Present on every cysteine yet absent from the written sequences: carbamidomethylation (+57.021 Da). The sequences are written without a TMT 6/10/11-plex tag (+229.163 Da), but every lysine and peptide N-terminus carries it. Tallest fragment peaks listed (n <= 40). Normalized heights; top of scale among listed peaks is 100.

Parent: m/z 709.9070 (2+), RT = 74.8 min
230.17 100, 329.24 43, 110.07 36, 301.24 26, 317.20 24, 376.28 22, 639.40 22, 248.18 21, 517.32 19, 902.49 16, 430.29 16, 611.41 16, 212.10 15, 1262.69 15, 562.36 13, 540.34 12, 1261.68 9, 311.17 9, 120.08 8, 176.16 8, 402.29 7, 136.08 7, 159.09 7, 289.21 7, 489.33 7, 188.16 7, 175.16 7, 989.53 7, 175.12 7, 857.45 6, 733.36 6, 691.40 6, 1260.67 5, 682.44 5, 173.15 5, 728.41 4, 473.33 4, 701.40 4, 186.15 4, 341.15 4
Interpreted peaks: 159.09 W immonium, 230.17 intact tag, 289.21 a1, 317.20 b1, 341.15 internal PNE, 376.28 y1, 402.29 a2, 430.29 b2, 489.33 a3, 517.32 b3, 562.36 y2, 691.40 y3, 701.40 precursor-NH3++, 728.41 b5, 857.45 b6, 902.49 y5, 989.53 y6
Peptide call: SLSPNEWK
Confidence: firm, 99%
Chemical formula: C59[13C]8H105N13[15N]2O18
Bonds covered: 6 of 7
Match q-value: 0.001
Measured neutral mass: 1417.799 Da
Order not shown by the fragments: P4-N5

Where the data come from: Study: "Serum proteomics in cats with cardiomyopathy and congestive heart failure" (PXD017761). Sample organism: Felis catus. Sample conditions: material: serum. Cleavage enzyme: trypsin. Instrument: Q Exactive.